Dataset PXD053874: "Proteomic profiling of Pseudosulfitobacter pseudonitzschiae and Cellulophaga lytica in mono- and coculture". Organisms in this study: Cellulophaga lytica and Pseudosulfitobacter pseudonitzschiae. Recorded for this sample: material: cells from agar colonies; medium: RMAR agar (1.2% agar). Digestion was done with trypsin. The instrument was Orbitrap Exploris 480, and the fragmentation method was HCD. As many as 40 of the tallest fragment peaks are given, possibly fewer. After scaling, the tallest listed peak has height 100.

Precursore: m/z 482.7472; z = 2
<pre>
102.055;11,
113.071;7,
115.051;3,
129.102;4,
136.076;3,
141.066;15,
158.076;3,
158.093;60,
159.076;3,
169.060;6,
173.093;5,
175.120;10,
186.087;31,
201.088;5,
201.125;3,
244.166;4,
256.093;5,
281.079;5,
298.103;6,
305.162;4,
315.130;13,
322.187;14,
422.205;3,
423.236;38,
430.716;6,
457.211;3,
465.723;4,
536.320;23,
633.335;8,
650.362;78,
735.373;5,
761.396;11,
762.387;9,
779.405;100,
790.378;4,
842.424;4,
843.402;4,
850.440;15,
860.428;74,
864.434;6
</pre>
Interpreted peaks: 175.120 is y1 +R, 322.187 is y2 +F, 423.236 is y3 +T, 536.320 is y4 +L, 650.362 is y5 +N, 779.405 is y6 +E, 850.440 is y7 +A, 186.087 is b2 +NA, 315.130 is b3 +E, 790.378 is b7, 305.162 is y2-NH3, 633.335 is y5-NH3, 761.396 is y6-H2O, 169.060 is b2-NH3, 298.103 is b3-NH3, 158.093 is a2, 173.093 is AE-CO internal, 201.088 is AE internal, 102.055 is imm(E)
Match: NAENLTFR (99%)
Modified residues: none | Molecular formula: C41H65N13O14 | Mass error: +2.5 ppm | Bonds covered: 7 of 7 | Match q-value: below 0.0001 | Protein match: Dihydrolipoyllysine-residue succinyltransferase component of 2-oxoglutarate dehydrogenase complex (Celly_1821, F0RC10) | Position in protein: 279-286 | Measured neutral mass: 963.480 Da | Residues the ladder does not order: none